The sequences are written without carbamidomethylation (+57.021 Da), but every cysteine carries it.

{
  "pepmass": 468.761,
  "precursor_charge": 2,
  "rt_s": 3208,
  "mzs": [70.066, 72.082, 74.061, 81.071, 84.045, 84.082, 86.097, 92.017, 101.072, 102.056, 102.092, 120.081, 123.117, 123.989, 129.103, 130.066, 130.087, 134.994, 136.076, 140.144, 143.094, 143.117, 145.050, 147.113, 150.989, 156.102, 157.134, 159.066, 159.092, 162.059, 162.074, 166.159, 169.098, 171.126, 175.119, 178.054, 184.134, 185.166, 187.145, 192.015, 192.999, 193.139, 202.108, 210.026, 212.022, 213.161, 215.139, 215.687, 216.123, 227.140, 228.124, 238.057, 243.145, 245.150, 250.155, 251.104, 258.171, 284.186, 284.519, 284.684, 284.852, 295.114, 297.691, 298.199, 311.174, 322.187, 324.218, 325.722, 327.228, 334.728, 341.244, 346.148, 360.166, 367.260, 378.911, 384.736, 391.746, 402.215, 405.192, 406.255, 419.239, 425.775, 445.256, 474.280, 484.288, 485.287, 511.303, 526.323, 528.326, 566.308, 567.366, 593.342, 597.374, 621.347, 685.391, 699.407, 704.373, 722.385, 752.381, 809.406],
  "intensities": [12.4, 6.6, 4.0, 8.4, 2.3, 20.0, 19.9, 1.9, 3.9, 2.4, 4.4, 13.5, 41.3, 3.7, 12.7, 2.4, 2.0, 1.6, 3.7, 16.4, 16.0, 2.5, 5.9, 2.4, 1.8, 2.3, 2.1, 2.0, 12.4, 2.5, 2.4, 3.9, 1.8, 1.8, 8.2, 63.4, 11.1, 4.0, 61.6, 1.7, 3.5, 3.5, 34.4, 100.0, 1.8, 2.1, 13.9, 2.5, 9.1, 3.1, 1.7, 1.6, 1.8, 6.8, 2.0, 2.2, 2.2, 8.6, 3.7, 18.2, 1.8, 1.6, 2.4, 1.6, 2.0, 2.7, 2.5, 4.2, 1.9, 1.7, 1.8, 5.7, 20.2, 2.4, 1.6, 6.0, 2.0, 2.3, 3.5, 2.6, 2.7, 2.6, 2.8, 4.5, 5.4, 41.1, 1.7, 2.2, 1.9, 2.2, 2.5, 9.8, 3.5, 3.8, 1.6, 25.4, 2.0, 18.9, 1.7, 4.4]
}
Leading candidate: TLEGTLFR [0.95]
PTMs: none
Calculated mass: 935.5076 Da
Bonds covered: 4 of 7
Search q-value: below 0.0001
Neutral mass: 935.507 Da
Stretches of unproven order: T1-L2, G4-L6
Labelled peaks:
74.061 → a(1)
84.045 → E-H2O immonium
86.097 → L/I immonium
102.056 → E immonium
120.081 → F immonium
175.119 → y(1)
187.145 → a(2)
215.139 → b(2)
322.187 → y(2)
593.342 → y(5)
704.373 → y(6)-H2O
722.385 → y(6)

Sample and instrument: Taxon: Ectocarpus siliculosus. Recorded for this sample: strain: Ec32; material: histones from isolated nuclei; extract: acid-extracted histones, SDS-PAGE gel band, protease digest. Digestion of the proteins employed trypsin. Fragmentation: HCD; instrument: Q Exactive HF-X.